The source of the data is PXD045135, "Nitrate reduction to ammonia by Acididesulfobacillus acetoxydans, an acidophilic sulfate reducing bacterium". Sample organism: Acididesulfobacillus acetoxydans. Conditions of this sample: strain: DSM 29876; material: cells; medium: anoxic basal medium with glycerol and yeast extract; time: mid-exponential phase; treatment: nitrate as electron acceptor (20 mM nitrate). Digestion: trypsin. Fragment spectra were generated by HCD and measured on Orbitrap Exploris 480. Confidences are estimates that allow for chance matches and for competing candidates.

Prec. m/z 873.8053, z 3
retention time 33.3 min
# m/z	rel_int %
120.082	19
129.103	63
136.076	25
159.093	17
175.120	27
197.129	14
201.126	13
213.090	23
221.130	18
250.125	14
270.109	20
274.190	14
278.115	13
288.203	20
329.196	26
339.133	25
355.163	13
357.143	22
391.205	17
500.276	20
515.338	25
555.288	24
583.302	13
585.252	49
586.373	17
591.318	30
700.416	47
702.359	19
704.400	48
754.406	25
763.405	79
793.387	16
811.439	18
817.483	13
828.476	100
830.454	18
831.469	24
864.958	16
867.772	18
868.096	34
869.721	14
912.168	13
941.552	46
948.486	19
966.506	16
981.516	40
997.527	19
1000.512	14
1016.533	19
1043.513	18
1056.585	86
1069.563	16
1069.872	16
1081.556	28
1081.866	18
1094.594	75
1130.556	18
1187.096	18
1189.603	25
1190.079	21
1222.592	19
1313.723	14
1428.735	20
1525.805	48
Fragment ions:
136.076,imm. Y
175.120,y1
201.126,internal SL
213.090,internal PD
250.125,a2
270.109,internal PDG
274.190,y2
278.115,b2
357.143,internal PDGS
391.205,b3
515.338,y4
585.252,internal PDGSLD
586.373,y5
700.416,y6
754.406,y14-H2O 2+
763.405,y14 2+
811.439,y7-NH3
828.476,y7
941.552,y8
981.516,b8
1056.585,y9
1094.594,b9
1313.723,y12
1428.735,y13
1525.805,y14
Assignment: NYLKDAYLLPDGSLDIQNAQIVR
How sure: almost certain, 99%
Modified residues: none
Theoretical neutral mass: 2618.3704 Da
Backbone bonds with an ion: 14 of 22
Source protein: Glutathione-binding protein GsiB (DEACI_1382, A0A8S0WN53)
Measured neutral mass: 2618.394 Da
Order not shown by the fragments: N1-Y2, K4-L8, G12-L14, Q20-I21